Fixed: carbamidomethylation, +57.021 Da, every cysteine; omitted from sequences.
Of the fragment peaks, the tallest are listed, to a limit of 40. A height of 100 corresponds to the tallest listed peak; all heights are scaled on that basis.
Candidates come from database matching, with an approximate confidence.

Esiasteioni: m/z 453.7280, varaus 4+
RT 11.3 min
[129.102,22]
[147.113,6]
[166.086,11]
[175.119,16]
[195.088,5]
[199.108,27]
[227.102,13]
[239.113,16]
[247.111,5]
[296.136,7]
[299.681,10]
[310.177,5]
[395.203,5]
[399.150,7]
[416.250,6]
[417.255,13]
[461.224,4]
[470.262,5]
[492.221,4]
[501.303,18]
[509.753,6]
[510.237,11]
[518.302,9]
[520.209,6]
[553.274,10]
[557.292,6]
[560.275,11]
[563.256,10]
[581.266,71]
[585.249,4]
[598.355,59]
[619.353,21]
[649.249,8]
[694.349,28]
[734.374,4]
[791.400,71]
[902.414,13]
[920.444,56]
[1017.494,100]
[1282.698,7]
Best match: THGVDAITPEGDTTNKR (firm)
Molecular formula: C74H122N24O29; Calculated mass: 1810.8810 Da; Precursor mass error: +1.1 ppm; Intensity explained: 71%; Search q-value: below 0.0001; Species: Sordaria macrospora; Measured neutral mass: 1810.883 Da; Order not shown by the fragments: T1-H2, N15-K16
Marked peaks:
175.119: y1
195.088: internal HG
199.108: internal TP
227.102: internal PE
239.113: b2
296.136: b3
310.177: y5++
395.203: b4
399.150: internal PEGD
417.255: y3
492.221: b5-H2O
510.237: b5
518.302: y4
553.274: a6
563.256: b6-H2O
581.266: b6
619.353: y5
694.349: b7
734.374: y6
791.400: y7
920.444: y8
1017.494: y9

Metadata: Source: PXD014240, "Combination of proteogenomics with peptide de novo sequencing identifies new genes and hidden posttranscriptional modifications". Source organism: Sordaria macrospora. Experimental condition: strain: R19027 (wild type); genotype: wild type; genome: PRJNA391581; material: mycelium; time: 7 days; medium: BMM liquid medium; method: trypsin digestion, pH 8. Peptides were produced with trypsin as the protease.